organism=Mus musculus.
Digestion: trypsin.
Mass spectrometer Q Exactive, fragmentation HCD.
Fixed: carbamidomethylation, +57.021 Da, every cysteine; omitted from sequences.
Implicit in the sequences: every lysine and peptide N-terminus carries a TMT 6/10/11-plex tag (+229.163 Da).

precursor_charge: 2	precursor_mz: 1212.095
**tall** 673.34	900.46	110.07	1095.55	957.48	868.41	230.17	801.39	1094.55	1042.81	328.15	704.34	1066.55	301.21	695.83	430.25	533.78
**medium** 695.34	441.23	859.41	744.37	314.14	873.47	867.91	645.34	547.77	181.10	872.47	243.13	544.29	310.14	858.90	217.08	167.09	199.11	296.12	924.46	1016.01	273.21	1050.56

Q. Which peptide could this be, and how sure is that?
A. AENEAGVGHPSEPTEILSIED
Certainty: 99%

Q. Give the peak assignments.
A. b4 = 673.34 | b7 = 900.46 | imm H = 110.07 | b9 M+1 = 1095.55 | b8 = 957.48 | tag ion = 230.17 | b6 = 801.39 | b9 = 1094.55 | int EPT = 328.15 | b12++ = 704.34 | a9 = 1066.55 | b1 = 301.21 | b12-H2O++ M+1 = 695.83 | b2 = 430.25 | b12-H2O++ = 695.34 | int PTEI = 441.23 | b15-H2O++ M+1 = 859.41 | b5 = 744.37 | int PSE = 314.14 | a7 M+1 = 873.47 | b15++ = 867.91 | a4 = 645.34 | int PT-H2O = 181.10 | a7 = 872.47 | int EI = 243.13 | b3 = 544.29 | int EPT-H2O = 310.14 | b15-H2O++ = 858.90 | int SE = 217.08 | int PT = 199.11 | int PSE-H2O = 296.12 | b16++ = 924.46 | a1 = 273.21